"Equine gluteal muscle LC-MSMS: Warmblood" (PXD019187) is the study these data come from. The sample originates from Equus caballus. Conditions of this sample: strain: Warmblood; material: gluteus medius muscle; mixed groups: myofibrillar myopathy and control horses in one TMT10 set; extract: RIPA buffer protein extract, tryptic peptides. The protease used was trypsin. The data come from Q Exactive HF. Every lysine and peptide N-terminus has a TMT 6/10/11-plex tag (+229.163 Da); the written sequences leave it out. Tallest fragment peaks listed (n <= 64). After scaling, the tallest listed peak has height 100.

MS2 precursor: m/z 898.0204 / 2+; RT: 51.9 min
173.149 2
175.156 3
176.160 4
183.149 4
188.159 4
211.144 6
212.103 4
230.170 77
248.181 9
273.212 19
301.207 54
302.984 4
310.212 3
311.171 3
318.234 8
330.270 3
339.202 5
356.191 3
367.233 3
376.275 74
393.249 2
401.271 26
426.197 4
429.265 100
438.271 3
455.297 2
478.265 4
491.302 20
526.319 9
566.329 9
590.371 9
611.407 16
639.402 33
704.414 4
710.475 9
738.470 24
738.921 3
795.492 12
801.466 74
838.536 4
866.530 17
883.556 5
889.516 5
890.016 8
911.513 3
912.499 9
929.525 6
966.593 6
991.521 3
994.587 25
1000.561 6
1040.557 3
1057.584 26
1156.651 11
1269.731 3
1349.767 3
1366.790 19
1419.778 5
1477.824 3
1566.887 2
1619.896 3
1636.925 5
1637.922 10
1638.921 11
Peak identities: y(1) (376.275); y(2) (491.302); y(3) (590.371); y(4) (704.414); y(5) (801.466); y(6) (929.525); y(7) (1000.561); y(8) (1057.584); y(9) (1156.651); y(10) (1269.731); y(11) (1366.790); b(1) (301.207); b(2) (429.265); b(3) (526.319); b(4) (639.402); b(5) (738.470); b(6) (795.492); b(7) (866.530); b(8) (994.587); b(12) (1419.778); y(6)-H2O (911.513); y(6)-NH3 (912.499); y(8)-NH3 (1040.557); y(11)-NH3 (1349.767); y(12)-NH3 (1477.824); y(12)-H2O++ (738.921); a(1) (273.212); a(2) (401.271); a(4) (611.407); a(5) (710.475); a(7) (838.536); a(8) (966.593); parent-NH3++ (889.516); PL-CO internal (183.149); PL internal (211.144); PN internal (212.103); PLV internal (310.212); PNV internal (311.171); QPL internal (339.202); VGAQ internal (356.191); PLVG internal (367.233); PNVD internal (426.197); QPLV internal (438.271); PLVGAQ internal (566.329); intact tag (230.170); parent-NH3++ M+1 (890.016)
Best match: AQPLVGAQPNVDK (high, 99%)
Modifications: only the fixed ones
Theoretical neutral mass: 1794.0405 Da
Precursor error: -8.0 ppm
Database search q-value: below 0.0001
Protein match: 2-oxoglutarate dehydrogenase complex component E1 (OGDH, F6WSE2)
Residues: 110-122
Organism: Equus caballus
Measured neutral mass: 1794.026 Da
Order not shown by the fragments: none